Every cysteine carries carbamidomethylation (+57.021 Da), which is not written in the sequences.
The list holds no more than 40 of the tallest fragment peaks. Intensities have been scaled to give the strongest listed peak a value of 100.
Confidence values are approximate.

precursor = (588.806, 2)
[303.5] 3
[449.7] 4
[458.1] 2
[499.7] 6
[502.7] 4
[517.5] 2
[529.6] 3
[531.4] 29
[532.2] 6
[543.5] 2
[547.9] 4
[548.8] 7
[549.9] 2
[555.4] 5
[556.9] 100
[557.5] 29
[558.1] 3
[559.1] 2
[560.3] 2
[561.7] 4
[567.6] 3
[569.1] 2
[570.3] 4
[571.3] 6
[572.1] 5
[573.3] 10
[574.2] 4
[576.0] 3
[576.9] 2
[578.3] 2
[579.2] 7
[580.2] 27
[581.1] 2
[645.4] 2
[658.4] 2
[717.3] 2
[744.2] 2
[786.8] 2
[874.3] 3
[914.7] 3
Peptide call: DM(+15.99)QQELLKR, very strong
Modified residues: oxidation on M2
Elemental formula: C48H85N15O17S
Share of listed intensity explained: 21%
Bond coverage: 4 of 8
Protein's organism: Trypanosoma brucei
Neutral mass: 1175.597 Da
Order taken from the database: Q3-E5, K8-R9
Labelled peaks: 531.4 = y8^2, 580.2 = prec-18^2, 529.6 = y4, 914.7 = y7, 303.5 = y2

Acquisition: The sample was obtained from Trypanosoma brucei. The study characterises the Trypanosoma brucei ER-associated mRNA-binding protein ERBP1. Proteins co-purifying with TAP-tagged ERBP1 from bloodstream-form cells were identified by LC-MS in three independent experiments, with TAP-GFP cell lines as control. Sample conditions: material: bloodstream-form cells, affinity-purified protein complexes; extract: tandem affinity purification eluate. The protease used was trypsin. Measured on LTQ Orbitrap (CID). The fragment scans are low resolution (about ±0.5 m/z).